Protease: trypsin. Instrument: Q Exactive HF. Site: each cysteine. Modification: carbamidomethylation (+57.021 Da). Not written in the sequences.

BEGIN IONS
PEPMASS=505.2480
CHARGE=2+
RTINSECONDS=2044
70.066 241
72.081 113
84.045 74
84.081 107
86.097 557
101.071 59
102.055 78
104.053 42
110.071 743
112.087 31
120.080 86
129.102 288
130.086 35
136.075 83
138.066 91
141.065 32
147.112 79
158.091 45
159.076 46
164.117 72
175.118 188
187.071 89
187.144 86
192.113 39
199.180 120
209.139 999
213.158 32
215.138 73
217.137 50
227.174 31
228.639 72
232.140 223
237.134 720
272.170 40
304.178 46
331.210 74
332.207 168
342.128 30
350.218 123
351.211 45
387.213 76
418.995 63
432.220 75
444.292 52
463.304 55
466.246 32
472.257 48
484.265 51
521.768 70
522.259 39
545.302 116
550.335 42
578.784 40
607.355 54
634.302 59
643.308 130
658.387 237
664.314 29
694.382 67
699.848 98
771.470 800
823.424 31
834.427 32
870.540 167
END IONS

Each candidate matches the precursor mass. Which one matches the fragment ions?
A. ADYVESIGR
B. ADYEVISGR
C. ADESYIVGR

Choose C, ADESYIVGR.

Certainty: good
Interpreted peaks: 175.118 y1; 232.140 y2; 331.210 y3; 444.292 y4; 607.355 y5; 304.178 y5^2+; 694.382 y6; 823.424 y7; 187.071 b2; 158.091 y1-NH3; 159.076 a2; 72.081 immonium V; 84.045 immonium E-H2O; 86.097 immonium L/I; 102.055 immonium E; 112.087 immonium R-NH3; 136.075 immonium Y